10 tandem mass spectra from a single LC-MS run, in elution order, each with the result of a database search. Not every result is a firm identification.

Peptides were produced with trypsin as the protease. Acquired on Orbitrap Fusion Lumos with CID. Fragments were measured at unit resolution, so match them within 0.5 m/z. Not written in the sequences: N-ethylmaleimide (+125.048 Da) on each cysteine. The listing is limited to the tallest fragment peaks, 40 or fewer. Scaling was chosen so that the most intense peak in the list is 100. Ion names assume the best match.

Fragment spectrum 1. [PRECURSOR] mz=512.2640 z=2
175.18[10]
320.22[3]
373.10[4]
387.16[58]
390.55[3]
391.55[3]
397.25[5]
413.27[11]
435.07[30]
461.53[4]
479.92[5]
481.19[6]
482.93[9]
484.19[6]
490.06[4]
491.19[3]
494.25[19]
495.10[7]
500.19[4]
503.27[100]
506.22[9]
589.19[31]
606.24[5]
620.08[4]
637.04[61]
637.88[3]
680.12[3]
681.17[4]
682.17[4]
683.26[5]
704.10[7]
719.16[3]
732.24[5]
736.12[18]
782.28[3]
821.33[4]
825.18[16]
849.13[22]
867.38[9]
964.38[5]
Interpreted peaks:
* 175.18 = y1 +R
* 387.16 = y3 +VI
* 589.19 = y5 +SD
* 704.10 = y6 +D
* 867.38 = y7 +Y
* 320.22 = b2 +RY
* 435.07 = b3 +D
* 637.04 = b5 +SD
* 736.12 = b6 +V
* 849.13 = b7 +I
* 484.19 = y4-H2O
* 620.08 = b5-NH3
* 719.16 = b6-NH3
* 494.25 = a4
* 821.33 = a7
* 503.27 = parent-H2O++
* 637.88 = b5 iso1
Top hit: RYDSDVIR (high)
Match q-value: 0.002

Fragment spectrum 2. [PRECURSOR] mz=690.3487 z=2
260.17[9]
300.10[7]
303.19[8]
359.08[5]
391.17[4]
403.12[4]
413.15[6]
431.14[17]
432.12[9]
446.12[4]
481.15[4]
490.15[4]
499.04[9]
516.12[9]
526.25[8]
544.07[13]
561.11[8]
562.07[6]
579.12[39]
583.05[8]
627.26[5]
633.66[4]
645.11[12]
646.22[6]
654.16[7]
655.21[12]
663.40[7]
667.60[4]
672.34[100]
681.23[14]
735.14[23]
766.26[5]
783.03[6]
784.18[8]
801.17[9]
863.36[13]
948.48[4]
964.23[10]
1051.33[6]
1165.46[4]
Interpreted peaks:
* 303.19 = y2 +QR
* 579.12 = y4 +FE
* 735.14 = y6 +GV
* 863.36 = y7 +Q
* 964.23 = y8 +T
* 1051.33 = y9 +S
* 526.25 = y9++
* 1165.46 = y10 +N
* 583.05 = y10++
* 633.66 = y11++ +T
* 645.11 = b6
* 801.17 = b8 +GV
* 948.48 = b9 +F
* 561.11 = y4-H2O
* 499.04 = b5-H2O
* 627.26 = b6-H2O
* 784.18 = b8-NH3
* 681.23 = parent-H2O++
* 646.22 = b6 iso1
Top hit: LTNSTQGVFEQR (very high)
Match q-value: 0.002

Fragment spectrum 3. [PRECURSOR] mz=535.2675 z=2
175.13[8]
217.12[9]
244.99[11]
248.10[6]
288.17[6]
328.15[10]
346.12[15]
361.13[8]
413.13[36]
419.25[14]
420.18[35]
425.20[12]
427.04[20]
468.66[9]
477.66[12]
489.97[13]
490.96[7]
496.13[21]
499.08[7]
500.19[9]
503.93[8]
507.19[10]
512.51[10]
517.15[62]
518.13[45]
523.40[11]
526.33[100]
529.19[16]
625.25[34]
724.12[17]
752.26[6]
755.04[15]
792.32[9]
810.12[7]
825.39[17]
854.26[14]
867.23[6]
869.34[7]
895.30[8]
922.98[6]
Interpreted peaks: nothing assigned
Top hit: no confident match

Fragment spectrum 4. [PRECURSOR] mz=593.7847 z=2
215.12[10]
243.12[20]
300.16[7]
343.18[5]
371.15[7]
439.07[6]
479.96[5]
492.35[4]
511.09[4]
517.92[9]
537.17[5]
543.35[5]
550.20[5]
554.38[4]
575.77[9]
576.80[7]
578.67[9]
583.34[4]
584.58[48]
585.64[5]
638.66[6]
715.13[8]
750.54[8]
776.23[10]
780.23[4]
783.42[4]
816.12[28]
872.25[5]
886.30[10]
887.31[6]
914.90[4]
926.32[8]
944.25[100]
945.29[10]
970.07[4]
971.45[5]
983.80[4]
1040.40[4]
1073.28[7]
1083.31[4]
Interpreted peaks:
* 439.07 = y3 +YEK
* 715.13 = y5 +EF
* 816.12 = y6 +T
* 944.25 = y8 +GA
* 1073.28 = y9 +E
* 537.17 = y9++
* 243.12 = b2 +LE
* 300.16 = b3 +G
* 371.15 = b4 +A
* 1040.40 = b9
* 926.32 = y8-H2O
* 215.12 = a2
* 343.18 = a4
* 584.58 = parent-H2O++
* 945.29 = y8 iso1
Top hit: LEGATEFYEK (high)
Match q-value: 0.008

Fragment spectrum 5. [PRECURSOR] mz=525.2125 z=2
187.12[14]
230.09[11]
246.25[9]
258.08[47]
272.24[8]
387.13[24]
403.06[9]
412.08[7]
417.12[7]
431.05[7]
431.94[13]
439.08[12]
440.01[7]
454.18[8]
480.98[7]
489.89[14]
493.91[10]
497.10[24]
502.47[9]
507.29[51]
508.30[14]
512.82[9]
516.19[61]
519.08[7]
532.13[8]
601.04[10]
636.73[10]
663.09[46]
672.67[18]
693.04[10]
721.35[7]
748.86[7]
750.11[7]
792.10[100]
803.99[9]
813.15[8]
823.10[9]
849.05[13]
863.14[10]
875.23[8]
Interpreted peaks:
* 403.06 = y2 +CR
* 489.89 = y3 +S
* 849.05 = y6 +TEE
* 431.05 = b4
* 875.23 = b7 +ESC
* 601.04 = y4-H2O
* 516.19 = parent-H2O++
Top hit: EATEESCR (moderate)

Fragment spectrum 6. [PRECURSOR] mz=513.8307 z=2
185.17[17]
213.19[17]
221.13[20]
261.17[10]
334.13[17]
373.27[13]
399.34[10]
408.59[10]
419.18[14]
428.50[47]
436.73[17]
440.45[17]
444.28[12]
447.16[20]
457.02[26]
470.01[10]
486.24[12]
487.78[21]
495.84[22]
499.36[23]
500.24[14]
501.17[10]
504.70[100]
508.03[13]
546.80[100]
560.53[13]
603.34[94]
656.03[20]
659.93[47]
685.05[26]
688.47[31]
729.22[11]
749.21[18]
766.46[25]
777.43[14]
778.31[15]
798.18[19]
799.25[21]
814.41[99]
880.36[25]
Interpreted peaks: nothing assigned
Top hit: unidentified

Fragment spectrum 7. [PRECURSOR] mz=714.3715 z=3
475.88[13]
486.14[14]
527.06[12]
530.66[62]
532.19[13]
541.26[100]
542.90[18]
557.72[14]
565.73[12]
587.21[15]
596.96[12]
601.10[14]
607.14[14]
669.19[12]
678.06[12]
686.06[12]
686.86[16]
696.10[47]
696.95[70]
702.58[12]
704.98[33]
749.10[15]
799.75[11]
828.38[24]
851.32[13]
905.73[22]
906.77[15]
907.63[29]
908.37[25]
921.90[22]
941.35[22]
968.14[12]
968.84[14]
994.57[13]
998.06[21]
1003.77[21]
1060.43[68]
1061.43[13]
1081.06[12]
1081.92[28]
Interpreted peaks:
* 486.14 = y4
* 1060.43 = y9
* 530.66 = y9++
* 587.21 = y10++ +L
* 541.26 = b11++
* 799.75 = b15++
* 828.38 = b16++ +G
* 941.35 = b18++ +PE
* 998.06 = b19++ +L
* 475.88 = b10-H2O++
* 1061.43 = y9 iso1
Top hit: AHGALFIGSNLPEQYGPELK (high)
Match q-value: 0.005

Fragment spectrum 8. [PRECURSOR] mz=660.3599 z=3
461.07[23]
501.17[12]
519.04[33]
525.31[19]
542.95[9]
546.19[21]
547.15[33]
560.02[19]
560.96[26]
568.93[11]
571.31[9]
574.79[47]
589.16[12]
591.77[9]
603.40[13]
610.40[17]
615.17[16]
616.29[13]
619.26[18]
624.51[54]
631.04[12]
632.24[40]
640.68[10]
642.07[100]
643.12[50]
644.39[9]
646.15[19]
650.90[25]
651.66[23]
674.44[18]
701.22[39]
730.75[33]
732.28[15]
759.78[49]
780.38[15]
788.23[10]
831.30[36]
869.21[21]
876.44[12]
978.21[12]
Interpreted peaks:
* 461.07 = y4
* 560.02 = y5 +V
* 631.04 = y6 +A
* 732.28 = y7 +T
* 831.30 = y8 +V
* 525.31 = b9++
* 574.79 = b10++ +V
* 624.51 = b11++ +V
* 759.78 = b14++ +TAV
* 788.23 = b15++ +G
Top hit: TMAKPPYFIVVTAVGQEK (high)
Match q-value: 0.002

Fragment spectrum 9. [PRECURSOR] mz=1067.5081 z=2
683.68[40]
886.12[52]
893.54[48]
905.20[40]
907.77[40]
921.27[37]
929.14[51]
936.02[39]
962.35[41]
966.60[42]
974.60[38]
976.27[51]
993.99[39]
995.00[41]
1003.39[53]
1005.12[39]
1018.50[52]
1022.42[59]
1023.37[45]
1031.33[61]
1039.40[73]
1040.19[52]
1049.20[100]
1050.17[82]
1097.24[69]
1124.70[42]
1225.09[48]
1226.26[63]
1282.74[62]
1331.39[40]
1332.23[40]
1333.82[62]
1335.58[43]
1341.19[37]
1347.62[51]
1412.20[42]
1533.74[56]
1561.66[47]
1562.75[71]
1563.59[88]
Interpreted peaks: nothing assigned
Top hit: unassigned

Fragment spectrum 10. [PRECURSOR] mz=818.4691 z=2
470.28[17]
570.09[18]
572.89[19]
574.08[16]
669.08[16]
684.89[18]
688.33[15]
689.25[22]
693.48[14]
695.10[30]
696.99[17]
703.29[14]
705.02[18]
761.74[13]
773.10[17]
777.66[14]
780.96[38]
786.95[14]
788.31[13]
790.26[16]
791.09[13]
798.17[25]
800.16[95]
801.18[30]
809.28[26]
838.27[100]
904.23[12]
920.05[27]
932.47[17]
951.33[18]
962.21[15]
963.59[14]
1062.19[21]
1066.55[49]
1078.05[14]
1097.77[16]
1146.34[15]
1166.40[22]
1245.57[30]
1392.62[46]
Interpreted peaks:
* 470.28 = y4
* 838.27 = y8
* 951.33 = y9 +L
* 1066.55 = y10 +D
* 761.74 = y14++
* 570.09 = b5
* 684.89 = b6 +D
* 798.17 = b7 +L
* 1166.40 = b11
* 1245.57 = b12-H2O
* 809.28 = parent-H2O++
Top hit: IENNVDLPSLAPLIK (moderate)